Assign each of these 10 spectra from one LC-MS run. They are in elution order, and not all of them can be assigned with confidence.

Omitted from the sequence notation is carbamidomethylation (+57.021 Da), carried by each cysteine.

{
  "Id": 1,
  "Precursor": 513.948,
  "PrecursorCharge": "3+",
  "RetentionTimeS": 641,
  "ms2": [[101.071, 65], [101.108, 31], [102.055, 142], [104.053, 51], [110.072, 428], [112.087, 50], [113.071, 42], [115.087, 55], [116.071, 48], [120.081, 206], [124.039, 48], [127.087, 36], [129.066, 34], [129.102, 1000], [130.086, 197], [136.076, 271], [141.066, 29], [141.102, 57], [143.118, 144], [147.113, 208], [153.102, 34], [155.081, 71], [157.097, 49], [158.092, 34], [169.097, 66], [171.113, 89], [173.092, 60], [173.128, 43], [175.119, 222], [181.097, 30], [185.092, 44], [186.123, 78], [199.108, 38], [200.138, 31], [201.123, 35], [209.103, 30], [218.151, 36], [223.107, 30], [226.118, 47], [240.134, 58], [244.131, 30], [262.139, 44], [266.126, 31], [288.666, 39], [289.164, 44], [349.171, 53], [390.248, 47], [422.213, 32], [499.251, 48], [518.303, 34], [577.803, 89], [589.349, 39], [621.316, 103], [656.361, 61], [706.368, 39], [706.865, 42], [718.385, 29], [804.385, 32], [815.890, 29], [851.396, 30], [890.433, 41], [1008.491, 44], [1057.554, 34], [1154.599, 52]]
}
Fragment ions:
mz,ion
147.11,y_1 +K
262.14,y_2 +D
349.17,y_3 +S
656.36,y_6 +PPL
1057.55,y_9 +MNR
1154.60,y_10 +P
577.80,y_10 2+
621.32,y_11 2+ +S
706.37,y_13 2+ +GI
186.12,b_2 +KG
129.10,y_1-H2O
130.09,y_1-NH3
244.13,y_2-H2O
169.10,b_2-NH3
141.10,b_3-H2O 2+
101.11,a_1
104.05,imm. M
112.09,imm. R-NH3
706.87,y_13 2+ M+1
Candidate peptides:
1. KGISPMNRPPLSDK	firm, 99%
Calculated mass: 1538.8239 Da
Bond coverage: 9 of 13
Organism: Homo sapiens
Precursor neutral mass: 1538.822 Da

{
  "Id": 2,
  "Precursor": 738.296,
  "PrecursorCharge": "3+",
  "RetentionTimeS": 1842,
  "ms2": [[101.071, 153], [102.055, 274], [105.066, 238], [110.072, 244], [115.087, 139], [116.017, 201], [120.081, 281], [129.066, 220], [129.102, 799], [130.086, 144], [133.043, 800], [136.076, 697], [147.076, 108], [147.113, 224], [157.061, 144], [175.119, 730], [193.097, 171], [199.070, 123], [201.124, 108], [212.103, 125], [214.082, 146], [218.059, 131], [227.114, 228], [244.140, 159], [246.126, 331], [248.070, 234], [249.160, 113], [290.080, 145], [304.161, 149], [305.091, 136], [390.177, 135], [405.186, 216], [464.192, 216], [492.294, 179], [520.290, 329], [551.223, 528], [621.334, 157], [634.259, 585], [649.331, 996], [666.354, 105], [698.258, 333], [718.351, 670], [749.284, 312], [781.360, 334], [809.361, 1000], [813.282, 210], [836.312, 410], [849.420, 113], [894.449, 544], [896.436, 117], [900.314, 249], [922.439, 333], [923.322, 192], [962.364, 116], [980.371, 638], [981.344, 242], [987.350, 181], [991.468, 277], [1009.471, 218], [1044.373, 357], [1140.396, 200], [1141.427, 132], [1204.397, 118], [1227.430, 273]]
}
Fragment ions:
mz,ion
175.12,y_1 +R
304.16,y_2 +E
464.19,y_3 +C
551.22,y_4 +S
698.26,y_5 +M[+15.9949]
813.28,y_6 +D
900.31,y_7 +S
987.35,y_8 +S
1044.37,y_9 +G
1204.40,y_10 +C
244.14,b_2 +SR
520.29,b_4 +YL
649.33,b_5 +E
809.36,b_6 +C
405.19,b_6 2+
922.44,b_7 +I
1009.47,b_8 +S
634.26,y_5-CH4SO
749.28,y_6-CH4SO
980.37,y_9-CH4SO
1140.40,y_10-CH4SO
1227.43,y_11-CH4SO
227.11,b_2-NH3
390.18,b_3-NH3
991.47,b_8-H2O
492.29,a_4
621.33,a_5
781.36,a_6
894.45,a_7
201.12,int(IS)
218.06,int(CG)
248.07,int(SC)
290.08,int(EC)
305.09,int(SCG)
102.06,imm. E
133.04,imm. C(cam)
136.08,imm. Y
Candidate peptides:
1. SRYLECISCGSSDM[+15.9949]SCER	firm, 99%
Calculated mass: 2211.8653 Da
Bond coverage: 15 of 17
Organism: Homo sapiens
Precursor neutral mass: 2211.866 Da

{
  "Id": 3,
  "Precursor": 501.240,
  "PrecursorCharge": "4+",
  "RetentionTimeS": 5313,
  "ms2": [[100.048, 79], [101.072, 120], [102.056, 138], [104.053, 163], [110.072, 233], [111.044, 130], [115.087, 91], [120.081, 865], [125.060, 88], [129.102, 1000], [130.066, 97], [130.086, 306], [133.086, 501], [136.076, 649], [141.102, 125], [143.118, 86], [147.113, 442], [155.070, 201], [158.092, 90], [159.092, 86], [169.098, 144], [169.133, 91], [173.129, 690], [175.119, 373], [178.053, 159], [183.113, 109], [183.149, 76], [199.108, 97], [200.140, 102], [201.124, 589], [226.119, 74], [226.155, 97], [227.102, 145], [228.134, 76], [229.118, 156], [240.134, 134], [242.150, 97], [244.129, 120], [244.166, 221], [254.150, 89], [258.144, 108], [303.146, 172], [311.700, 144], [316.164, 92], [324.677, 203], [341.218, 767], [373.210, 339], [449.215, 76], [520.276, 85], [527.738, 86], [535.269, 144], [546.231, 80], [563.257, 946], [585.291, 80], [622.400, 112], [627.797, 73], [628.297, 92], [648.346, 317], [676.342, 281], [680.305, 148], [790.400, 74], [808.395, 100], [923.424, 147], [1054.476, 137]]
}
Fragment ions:
mz,ion
147.11,y_1 +K
373.21,y_3 +PE
520.28,y_4 +F
680.31,y_5 +C
808.40,y_6 +K
923.42,y_7 +D
1054.48,y_8 +M
527.74,y_8 2+
627.80,y_10 2+ +SL
449.22,b_3 +YRE
563.26,b_4 +N
676.34,b_5 +I
129.10,y_1-H2O
130.09,y_1-NH3
258.14,y_2-H2O
130.07,y_2-NH3 2+
790.40,y_6-H2O
303.15,b_2-NH3
546.23,b_4-NH3
648.35,a_5
102.06,imm. E
104.05,imm. M
120.08,imm. F
136.08,imm. Y
628.30,y_10 2+ M+1
Candidate peptides:
1. YRENIASLMDKCFPEK via the M+1 peak	good, 90%
Calculated mass: 1999.9496 Da
Bond coverage: 11 of 15
Organism: Homo sapiens
Precursor neutral mass: 2000.931 Da (M+1 peak)

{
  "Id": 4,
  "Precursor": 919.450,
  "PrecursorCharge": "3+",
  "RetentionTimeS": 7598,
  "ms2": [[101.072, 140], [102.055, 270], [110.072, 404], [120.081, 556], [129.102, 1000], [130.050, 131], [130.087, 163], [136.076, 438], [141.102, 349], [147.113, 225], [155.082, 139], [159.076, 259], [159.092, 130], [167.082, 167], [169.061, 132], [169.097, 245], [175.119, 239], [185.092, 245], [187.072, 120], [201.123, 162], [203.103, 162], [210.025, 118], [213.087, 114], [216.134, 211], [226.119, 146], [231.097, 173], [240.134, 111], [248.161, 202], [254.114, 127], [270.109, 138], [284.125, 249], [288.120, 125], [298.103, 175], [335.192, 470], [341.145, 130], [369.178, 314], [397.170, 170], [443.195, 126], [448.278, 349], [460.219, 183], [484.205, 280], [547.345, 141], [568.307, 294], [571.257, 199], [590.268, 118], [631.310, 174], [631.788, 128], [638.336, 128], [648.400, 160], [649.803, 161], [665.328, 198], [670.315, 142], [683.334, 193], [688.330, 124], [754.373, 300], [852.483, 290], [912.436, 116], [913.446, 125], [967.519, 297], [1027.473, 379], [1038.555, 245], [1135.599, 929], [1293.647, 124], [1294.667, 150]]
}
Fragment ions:
mz,ion
147.11,y_1 +K
248.16,y_2 +T
335.19,y_3 +S
448.28,y_4 +L
547.35,y_5 +V
648.40,y_6 +T
852.48,y_8 +GF
967.52,y_9 +D
1038.56,y_10 +A
1135.60,y_11 +P
568.31,y_11 2+
129.10,y_1-H2O
130.09,y_1-NH3
638.34,y_13-H2O 2+
169.06,b_2-NH3
298.10,b_3-NH3
397.17,b_4-NH3
484.21,b_5-NH3
683.33,b_7-NH3
754.37,b_8-NH3
912.44,b_10-NH3
1027.47,b_11-NH3
101.07,a_1
913.45,precursor-NH3 3+
141.10,int(PA-CO)
159.08,int(AS)
169.10,int(PA)
185.09,int(TT-H2O)
187.07,int(GE)
201.12,int(TV)
203.10,int(TT)
213.09,int(TE-H2O)
216.13,int(SK)
231.10,int(TE)
270.11,int(TEG-H2O)
284.13,int(PAD)
288.12,int(TEG)
341.15,int(PADG)
102.06,imm. E
120.08,imm. F
Candidate peptides:
1. QGEVSKAASADSTTEGTPADGFTVLSTK via the M+1 peak	good, 90%
Calculated mass: 2754.3196 Da
Bond coverage: 10 of 27
Organism: Homo sapiens
Precursor neutral mass: 2755.328 Da (M+1 peak)

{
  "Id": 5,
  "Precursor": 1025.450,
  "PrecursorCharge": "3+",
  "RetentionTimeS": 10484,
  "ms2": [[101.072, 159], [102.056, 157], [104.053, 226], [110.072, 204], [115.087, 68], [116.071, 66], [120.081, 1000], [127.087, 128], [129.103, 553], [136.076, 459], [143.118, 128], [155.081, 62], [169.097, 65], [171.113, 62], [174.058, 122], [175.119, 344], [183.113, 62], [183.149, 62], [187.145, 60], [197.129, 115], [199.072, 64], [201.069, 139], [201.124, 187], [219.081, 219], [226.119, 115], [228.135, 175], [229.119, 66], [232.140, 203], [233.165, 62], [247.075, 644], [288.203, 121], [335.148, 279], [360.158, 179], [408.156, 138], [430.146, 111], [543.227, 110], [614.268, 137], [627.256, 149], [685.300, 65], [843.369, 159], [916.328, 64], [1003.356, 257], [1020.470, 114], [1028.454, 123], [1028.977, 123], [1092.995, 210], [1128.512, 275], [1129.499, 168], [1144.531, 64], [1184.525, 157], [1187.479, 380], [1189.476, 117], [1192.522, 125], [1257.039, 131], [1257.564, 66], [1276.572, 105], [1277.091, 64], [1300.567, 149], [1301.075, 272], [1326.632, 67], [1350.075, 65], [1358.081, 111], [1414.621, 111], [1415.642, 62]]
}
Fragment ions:
mz,ion
175.12,y_1 +R
335.15,y_2 +C
627.26,y_4 +YE
916.33,y_6 +CE
1003.36,y_7 +S
1187.48,y_9 +AL
843.37,y_13 2+
1028.45,y_16 2+ +QLE
1093.00,y_17 2+ +E
1128.51,y_18 2+ +A
1192.52,y_19 2+ +Q
1257.04,y_20 2+ +E
1300.57,y_21 2+ +S
247.08,b_2 +MD
360.16,b_3 +L
543.23,b_5-H2O
219.08,a_2
183.11,int(LS-H2O)
201.12,int(LS)
228.14,int(LN)
229.12,int(DL)
101.07,imm. Q
102.06,imm. E
104.05,imm. M
136.08,imm. Y
1301.08,y_21 2+ M+1
Candidate peptides:
1. MDLNSEQAEQLERINDALSCEYECR via the M+1 peak	good, 85%
2. anything else	speculative, 15%
Calculated mass: 3072.3223 Da
Bond coverage: 15 of 24
Organism: Homo sapiens
Precursor neutral mass: 3073.328 Da (M+1 peak)

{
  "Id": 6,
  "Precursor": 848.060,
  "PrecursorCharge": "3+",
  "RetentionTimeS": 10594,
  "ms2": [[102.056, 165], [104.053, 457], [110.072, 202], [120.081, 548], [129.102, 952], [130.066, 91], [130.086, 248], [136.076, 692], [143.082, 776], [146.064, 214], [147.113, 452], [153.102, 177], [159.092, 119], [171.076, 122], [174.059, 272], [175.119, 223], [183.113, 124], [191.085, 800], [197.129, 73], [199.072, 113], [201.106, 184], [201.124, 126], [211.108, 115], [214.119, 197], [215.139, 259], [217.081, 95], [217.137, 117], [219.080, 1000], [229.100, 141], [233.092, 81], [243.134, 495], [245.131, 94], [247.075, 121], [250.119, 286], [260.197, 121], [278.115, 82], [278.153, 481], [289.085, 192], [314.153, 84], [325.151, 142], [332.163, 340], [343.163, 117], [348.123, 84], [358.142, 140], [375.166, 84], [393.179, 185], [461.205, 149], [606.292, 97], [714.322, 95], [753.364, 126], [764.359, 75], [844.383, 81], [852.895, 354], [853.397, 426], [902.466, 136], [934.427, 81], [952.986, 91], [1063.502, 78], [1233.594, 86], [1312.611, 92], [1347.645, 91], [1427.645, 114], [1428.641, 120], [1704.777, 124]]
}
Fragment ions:
mz,ion
147.11,y_1 +K
278.15,y_2 +M
393.18,y_3 +D
1063.50,y_8
1233.59,y_10 +GI
1347.65,y_11 +N
1704.78,y_14 +PME
852.90,y_14 2+
219.08,b_2 +SM
332.16,b_3 +L
461.21,b_4 +E
934.43,b_8
129.10,y_1-H2O
130.09,y_1-NH3
375.17,y_3-H2O
844.38,y_14-NH3 2+
314.15,b_3-H2O
191.09,a_2
201.11,int(PM-CO)
214.12,int(VN)
215.14,int(LE-CO)
217.14,int(ML-CO)
229.10,int(PM)
243.13,int(LE)
245.13,int(ML)
247.08,int(DM)
250.12,int(NY-CO)
278.12,int(NY)
325.15,int(EVN-H2O)
343.16,int(EVN)
358.14,int(PME)
102.06,imm. E
104.05,imm. M
136.08,imm. Y
159.09,imm. W
853.40,y_14 2+ M+1
Candidate peptides:
1. SMLEVNYPMENGIVRNWDDMK via the M+1 peak	good, 85%
2. anything else	speculative, 15%
Calculated mass: 2540.1498 Da
Bond coverage: 11 of 20
Organism: Homo sapiens
Precursor neutral mass: 2541.158 Da (M+1 peak)

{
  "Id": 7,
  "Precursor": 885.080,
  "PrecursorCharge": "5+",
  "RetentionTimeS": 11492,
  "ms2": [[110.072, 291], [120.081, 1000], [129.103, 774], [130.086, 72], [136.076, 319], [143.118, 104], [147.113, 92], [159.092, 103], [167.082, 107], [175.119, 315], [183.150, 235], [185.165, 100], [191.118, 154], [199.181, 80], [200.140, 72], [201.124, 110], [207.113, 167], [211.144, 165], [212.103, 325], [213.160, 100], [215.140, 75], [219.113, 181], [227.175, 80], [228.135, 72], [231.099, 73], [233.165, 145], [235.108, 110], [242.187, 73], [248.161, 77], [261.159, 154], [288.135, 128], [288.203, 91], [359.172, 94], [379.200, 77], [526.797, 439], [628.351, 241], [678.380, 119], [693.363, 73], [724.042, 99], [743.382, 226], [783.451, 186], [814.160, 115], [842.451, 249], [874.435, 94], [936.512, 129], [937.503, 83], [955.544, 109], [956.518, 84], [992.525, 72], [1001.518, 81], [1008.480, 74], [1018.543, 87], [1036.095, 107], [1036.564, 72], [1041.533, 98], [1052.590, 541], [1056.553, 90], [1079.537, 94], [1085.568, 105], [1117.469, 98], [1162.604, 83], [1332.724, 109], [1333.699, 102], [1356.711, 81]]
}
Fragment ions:
mz,ion
175.12,y_1 +R
288.20,y_2 +L
120.08,imm. F
136.08,imm. Y
159.09,imm. W
Candidate peptides:
1. [+42.0106]-DVLSLDDEVLQDVYRDWTPPSKELLRFPPLLWVRLR	tentative, 60%
2. RERGLSTFLFRPHCGEAGSITHLVSAFLTADNISHGLLLK	speculative, 10%
3. anything else	speculative, 30%
Another sequence also explains some of the peaks.
Precursor neutral mass: 4420.364 Da

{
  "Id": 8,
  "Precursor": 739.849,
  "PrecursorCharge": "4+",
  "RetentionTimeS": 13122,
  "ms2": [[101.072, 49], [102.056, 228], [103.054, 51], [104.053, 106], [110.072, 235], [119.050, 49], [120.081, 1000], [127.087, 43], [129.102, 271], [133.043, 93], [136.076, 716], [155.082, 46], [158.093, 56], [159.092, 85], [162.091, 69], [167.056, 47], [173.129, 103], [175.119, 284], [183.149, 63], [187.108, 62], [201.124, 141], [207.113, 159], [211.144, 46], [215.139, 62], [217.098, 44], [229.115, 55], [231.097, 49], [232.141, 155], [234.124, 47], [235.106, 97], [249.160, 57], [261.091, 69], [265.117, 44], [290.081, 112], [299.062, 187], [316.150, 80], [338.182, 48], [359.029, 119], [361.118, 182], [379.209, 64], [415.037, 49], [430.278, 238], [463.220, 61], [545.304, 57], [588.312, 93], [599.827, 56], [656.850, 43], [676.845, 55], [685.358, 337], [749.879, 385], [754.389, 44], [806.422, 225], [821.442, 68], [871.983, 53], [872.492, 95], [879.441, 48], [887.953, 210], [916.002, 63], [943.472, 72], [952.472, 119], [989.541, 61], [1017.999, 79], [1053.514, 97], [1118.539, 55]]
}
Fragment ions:
mz,ion
175.12,y_1 +R
430.28,y_4 +LAA
545.30,y_5 +D
599.83,y_10 2+
656.85,y_11 2+ +N
685.36,y_12 2+ +G
749.88,y_13 2+ +E
806.42,y_14 2+ +L
887.95,y_15 2+ +Y
952.47,y_16 2+ +E
1018.00,y_17 2+ +M
1053.51,y_18 2+ +A
235.11,b_2 +FS
463.22,b_4 +LD
158.09,y_1-NH3
821.44,y_7-NH3
676.85,y_12-NH3 2+
879.44,y_15-NH3 2+
943.47,y_16-H2O 2+
217.10,b_2-H2O
207.11,a_2
173.13,int(SL-CO)
201.12,int(SL)
261.09,int(ME)
290.08,int(CE)
316.15,int(SLD)
361.12,int(CEA)
102.06,imm. E
104.05,imm. M
110.07,imm. H
120.08,imm. F
133.04,imm. C(cam)
136.08,imm. Y
Candidate peptides:
1. FSLDVCEAMEYLEGNNFVHRDLAAR	firm, 99%
Calculated mass: 2955.3644 Da
Bond coverage: 14 of 24
Organism: Homo sapiens
Precursor neutral mass: 2955.367 Da

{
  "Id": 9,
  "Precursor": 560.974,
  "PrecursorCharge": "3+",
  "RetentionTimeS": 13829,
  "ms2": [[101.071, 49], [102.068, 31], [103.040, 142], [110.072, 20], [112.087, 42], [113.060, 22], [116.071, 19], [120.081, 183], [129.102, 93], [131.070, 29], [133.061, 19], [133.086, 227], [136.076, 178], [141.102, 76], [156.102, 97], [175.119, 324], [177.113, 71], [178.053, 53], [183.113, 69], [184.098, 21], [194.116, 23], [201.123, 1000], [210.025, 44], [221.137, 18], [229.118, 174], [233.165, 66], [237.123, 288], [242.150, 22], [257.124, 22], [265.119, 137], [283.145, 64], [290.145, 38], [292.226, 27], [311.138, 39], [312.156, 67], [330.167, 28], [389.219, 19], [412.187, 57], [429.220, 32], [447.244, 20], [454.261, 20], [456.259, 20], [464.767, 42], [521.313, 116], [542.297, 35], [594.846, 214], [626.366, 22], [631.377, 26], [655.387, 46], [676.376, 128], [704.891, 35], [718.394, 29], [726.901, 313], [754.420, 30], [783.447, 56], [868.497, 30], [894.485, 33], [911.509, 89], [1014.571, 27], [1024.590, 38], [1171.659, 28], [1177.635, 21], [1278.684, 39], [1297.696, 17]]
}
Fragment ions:
mz,ion
175.12,y_1 +R
290.15,y_2 +D
464.77,y_7 2+
521.31,y_8 2+ +I
594.85,y_9 2+ +F
676.38,y_10 2+ +Y
726.90,y_11 2+ +T
783.45,y_12 2+ +I
229.12,b_2 +DI
330.17,b_3 +T
429.22,y_3-NH3
655.39,y_5-NH3
911.51,y_7-NH3
456.26,y_7-NH3 2+
1024.59,y_8-NH3
1171.66,y_9-NH3
718.39,y_11-NH3 2+
312.16,b_3-H2O
201.12,a_2
237.12,int(TY-CO)
242.15,int(IQ)
257.12,int(QQ)
265.12,int(TY)
283.15,int(YF-CO)
311.14,int(YF)
389.22,int(FIQ)
412.19,int(TYF)
101.07,imm. Q
112.09,imm. R-NH3
120.08,imm. F
136.08,imm. Y
Candidate peptides:
1. DITYFIQQLLRDR	firm, 99%
Calculated mass: 1679.8995 Da
Bond coverage: 8 of 12
Organism: Homo sapiens
Precursor neutral mass: 1679.900 Da

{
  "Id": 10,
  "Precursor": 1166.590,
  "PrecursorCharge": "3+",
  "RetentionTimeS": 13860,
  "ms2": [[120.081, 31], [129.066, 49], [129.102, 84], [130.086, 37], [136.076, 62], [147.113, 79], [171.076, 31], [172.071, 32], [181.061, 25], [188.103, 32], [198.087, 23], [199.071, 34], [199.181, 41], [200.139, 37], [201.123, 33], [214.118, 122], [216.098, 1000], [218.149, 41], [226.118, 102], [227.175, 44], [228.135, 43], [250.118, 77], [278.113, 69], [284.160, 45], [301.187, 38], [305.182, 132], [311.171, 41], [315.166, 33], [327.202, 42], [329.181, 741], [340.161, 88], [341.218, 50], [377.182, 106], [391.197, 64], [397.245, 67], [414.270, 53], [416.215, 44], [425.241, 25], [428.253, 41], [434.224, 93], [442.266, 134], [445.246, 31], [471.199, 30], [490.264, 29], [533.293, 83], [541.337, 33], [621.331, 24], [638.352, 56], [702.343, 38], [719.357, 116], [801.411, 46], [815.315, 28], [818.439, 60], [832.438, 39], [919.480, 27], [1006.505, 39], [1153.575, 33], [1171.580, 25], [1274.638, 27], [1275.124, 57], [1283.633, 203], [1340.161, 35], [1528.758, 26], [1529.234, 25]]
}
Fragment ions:
mz,ion
147.11,y_1 +K
218.15,y_2 +A
305.18,y_3 +S
434.22,y_4 +E
533.29,y_5 +V
719.36,y_7 +GE
832.44,y_8 +I
919.48,y_9 +S
1006.51,y_10 +S
1153.58,y_11 +F
1283.63,y_23 2+
1340.16,y_24 2+ +L
216.10,b_2 +TN
329.18,b_3 +L
442.27,b_4 +I
541.34,b_5 +V
818.44,b_7 +NY
129.10,y_1-H2O
130.09,y_1-NH3
200.14,y_2-H2O
201.12,y_2-NH3
416.22,y_4-H2O
198.09,b_2-H2O
199.07,b_2-NH3
311.17,b_3-H2O
425.24,b_4-NH3
638.35,b_6-NH3
801.41,b_7-NH3
188.10,a_2
301.19,a_3
414.27,a_4
199.18,int(LI-CO)
214.12,int(VN)
226.12,int(PQ)
227.18,int(LI)
228.14,int(NL)
250.12,int(NY-CO)
278.11,int(NY)
327.20,int(IVN)
340.16,int(PQN)
341.22,int(NLI)
377.18,int(VNY)
391.20,int(NYL)
471.20,int(PQNM)
490.26,int(IVNY)
120.08,imm. F
136.08,imm. Y
Candidate peptides:
1. TNLIVNYLPQNMTQDELRSLFSSIGEVESAK via the M+1 peak	fair, 65%
2. TNLIVN[+0.9840]YLPQNMTQDELRSLFSSIGEVESAK	speculative, 20%
3. anything else	speculative, 15%
Either deamidation, or the instrument picked a heavier isotope.
Organism: Homo sapiens
Precursor neutral mass: 3496.748 Da (M+1 peak)

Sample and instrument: The sample under study is from Homo sapiens. The sample: material: peripheral blood mononuclear cells; treatment: inflammatory stimulation plus dexamethasone; extract: nuclear proteins; method: Q Exactive LC-MS/MS. Proteins were digested with trypsin. The fragmentation method was HCD.